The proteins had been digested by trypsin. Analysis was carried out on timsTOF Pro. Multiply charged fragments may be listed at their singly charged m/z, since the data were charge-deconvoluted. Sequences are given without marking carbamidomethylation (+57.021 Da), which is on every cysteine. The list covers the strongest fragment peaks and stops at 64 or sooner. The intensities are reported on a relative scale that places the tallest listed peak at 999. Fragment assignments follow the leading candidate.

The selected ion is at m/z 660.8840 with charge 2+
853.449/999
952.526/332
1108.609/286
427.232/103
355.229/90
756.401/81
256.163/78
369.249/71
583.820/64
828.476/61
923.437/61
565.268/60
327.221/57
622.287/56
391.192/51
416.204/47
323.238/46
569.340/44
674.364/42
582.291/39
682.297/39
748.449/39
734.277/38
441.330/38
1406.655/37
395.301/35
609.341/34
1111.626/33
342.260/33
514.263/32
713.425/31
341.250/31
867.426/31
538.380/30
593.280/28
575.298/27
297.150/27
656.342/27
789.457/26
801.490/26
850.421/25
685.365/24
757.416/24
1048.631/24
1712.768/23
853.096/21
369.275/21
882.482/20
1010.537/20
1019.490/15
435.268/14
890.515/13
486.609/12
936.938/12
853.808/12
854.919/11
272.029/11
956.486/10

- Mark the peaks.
  256.163 = int. VGV | 369.249 = b4 | 427.232 = y7^2+ | 435.268 = y3 | 685.365 = y5 | 756.401 = y6 | 853.449 = y7 | 952.526 = y8 | 1108.609 = y10

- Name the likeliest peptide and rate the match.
  LVGVVPASYFIR - 0.99

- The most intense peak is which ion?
  The identity of the m/z 853.449 peak is y7: the last 7 residues (PASYFIR), charge 1+.

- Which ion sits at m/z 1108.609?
  Identity of m/z 1108.609: y10 - the last 10 residues (GVVPASYFIR), charge 1+.

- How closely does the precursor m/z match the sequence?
  The calculated m/z is 660.8874, so the error is -5.1 ppm.